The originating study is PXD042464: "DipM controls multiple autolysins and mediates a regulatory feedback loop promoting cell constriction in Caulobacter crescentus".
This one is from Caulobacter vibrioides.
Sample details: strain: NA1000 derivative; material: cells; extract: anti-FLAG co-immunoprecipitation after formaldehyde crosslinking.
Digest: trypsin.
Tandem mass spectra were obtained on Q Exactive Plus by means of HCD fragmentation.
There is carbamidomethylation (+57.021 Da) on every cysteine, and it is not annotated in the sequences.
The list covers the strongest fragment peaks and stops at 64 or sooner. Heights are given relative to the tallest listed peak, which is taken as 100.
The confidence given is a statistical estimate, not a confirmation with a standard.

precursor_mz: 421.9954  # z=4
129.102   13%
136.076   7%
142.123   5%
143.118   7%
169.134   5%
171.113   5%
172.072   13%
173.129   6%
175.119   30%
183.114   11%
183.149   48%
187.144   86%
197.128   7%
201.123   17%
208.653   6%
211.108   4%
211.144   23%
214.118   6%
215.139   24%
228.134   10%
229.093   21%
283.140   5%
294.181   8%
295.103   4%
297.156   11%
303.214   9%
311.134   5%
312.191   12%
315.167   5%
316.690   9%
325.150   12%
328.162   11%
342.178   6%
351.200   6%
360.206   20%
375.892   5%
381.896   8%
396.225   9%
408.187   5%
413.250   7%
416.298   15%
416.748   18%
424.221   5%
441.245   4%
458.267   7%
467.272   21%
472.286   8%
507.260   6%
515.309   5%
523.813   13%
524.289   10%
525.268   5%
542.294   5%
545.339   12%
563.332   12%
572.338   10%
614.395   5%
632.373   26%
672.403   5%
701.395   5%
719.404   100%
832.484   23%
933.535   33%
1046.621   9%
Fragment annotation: 175.119 = y1 +R, 303.214 = y2 +K, 416.298 = y3 +L, 208.653 = y3 2+, 545.339 = y4 +E, 632.373 = y5 +S, 316.690 = y5 2+, 719.404 = y6 +S, 360.206 = y6 2+, 832.484 = y7 +L, 416.748 = y7 2+, 933.535 = y8 +T, 467.272 = y8 2+, 1046.621 = y9 +L, 523.813 = y9 2+, 572.338 = y10 2+ +P, 381.896 = y10 3+, 672.403 = y12 2+ +VT, 228.134 = b2 +LN, 342.178 = b4 +GG, 441.245 = b5 +V, 542.294 = b6 +T, 701.395 = y6-H2O, 351.200 = y6-H2O 2+, 458.267 = y8-H2O 2+, 563.332 = y10-H2O 2+, 211.108 = b2-NH3, 325.150 = b4-NH3, 424.221 = b5-NH3, 525.268 = b6-NH3, 413.250 = a5, 172.072 = int NG, 173.129 = int VT-CO, 183.114 = int VT-H2O, 183.149 = int PL-CO, 187.144 = int LT-CO, 197.128 = int LT-H2O, 201.123 = int VT, 211.144 = int PL, 214.118 = int GGV, 215.139 = int LT, 229.093 = int NGG, 294.181 = int TPL-H2O, 312.191 = int TPL, 315.167 = int GGVT, 328.162 = int NGGV
Match: LNGGVTPLTLSSELKR, confident, 99%
Modified residues: none
Elemental formula: C73H129N21O24
Monoisotopic mass: 1683.9519 Da
Mass error: +0.3 ppm
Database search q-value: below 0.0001
Measured neutral mass: 1683.952 Da
Order not fixed by the main ion series: L1-N2